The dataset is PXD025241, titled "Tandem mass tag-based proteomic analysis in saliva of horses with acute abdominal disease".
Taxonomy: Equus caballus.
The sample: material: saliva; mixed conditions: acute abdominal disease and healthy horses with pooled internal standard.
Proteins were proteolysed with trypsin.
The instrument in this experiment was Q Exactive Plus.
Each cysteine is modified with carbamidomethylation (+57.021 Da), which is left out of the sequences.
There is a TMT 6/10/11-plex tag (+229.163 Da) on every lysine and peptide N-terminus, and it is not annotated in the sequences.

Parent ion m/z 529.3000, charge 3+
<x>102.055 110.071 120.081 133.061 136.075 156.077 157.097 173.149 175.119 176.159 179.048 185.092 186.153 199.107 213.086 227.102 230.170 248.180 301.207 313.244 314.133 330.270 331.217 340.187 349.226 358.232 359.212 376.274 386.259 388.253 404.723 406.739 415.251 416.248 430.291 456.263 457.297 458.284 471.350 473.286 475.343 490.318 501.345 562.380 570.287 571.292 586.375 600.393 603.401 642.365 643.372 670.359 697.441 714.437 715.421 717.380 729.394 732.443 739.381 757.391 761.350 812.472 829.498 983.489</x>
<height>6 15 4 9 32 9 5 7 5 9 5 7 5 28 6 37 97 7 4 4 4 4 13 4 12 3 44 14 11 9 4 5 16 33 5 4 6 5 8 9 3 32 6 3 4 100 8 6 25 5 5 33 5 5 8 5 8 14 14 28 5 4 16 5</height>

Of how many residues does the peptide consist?
Number of residues: 10.

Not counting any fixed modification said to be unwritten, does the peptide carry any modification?
None to report.

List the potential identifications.
EPDVSPELKN
ID confidence: firm

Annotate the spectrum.
133.061: y1
490.318: y2
603.401: y3
732.443: y4
829.498: y5
415.251: y5++
359.212: b1
456.263: b2
571.292: b3
670.359: b4
757.391: b5
983.489: b7
473.286: y2-NH3
586.375: y3-NH3
714.437: y4-H2O
715.421: y4-NH3
812.472: y5-NH3
406.739: y5-NH3++
739.381: b5-H2O
331.217: a1
642.365: a4
729.394: a5
157.097: internal SP-CO
185.092: internal SP
199.107: internal PE-CO
213.086: internal PD
227.102: internal PE
314.133: internal SPE
340.187: internal PEL
471.350: internal LK
600.393: internal ELK
697.441: internal PELK
102.055: imm E
230.170: tag ion

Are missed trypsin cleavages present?
The peptide has 1, after K9.

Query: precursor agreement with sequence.
The deviation from the calculated m/z of 529.2994 is +1.1 ppm.

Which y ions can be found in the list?
y1, y2, y3, y4 and y5.